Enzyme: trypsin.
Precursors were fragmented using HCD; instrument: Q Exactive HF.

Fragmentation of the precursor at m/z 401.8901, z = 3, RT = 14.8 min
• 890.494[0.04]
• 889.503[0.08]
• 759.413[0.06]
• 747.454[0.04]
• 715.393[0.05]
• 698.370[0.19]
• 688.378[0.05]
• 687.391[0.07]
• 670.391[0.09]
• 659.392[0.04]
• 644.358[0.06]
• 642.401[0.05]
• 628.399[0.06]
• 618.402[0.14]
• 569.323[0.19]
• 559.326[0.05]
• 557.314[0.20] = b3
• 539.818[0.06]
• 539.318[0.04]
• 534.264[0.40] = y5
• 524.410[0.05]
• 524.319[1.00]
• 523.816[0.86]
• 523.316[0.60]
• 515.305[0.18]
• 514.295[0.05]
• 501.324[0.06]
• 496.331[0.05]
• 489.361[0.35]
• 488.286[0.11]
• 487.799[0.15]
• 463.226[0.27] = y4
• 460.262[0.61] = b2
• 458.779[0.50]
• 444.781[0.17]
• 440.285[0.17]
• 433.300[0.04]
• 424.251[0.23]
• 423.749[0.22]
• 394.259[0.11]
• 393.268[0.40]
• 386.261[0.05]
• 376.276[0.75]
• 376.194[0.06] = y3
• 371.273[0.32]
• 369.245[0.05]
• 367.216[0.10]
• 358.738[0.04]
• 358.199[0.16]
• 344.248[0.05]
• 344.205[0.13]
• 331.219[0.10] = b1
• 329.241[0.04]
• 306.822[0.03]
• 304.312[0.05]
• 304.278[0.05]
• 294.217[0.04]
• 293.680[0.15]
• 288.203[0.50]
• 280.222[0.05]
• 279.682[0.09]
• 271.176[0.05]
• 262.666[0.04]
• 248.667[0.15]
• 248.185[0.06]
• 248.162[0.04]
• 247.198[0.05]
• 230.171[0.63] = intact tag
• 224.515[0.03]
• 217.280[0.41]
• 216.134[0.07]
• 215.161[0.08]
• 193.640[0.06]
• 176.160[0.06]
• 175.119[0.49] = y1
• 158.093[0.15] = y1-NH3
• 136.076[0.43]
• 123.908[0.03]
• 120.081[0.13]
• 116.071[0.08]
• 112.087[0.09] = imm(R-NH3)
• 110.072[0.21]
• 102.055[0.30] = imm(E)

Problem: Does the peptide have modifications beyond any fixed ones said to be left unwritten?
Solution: Yes - a TMT 6/10/11-plex tag on the N-terminus.

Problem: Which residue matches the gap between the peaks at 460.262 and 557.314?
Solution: The spacing of 97.052 matches proline (P), whose residue mass is 97.053.

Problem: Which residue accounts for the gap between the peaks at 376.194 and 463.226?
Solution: The gap comes to 87.032. The residue that fits is serine (S), residue mass 87.032.

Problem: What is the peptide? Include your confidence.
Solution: [+229.1629]-TEPLASSNR, probability 99%

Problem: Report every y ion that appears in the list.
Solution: y1, y3, y4 and y5.

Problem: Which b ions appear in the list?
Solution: b1, b2 and b3.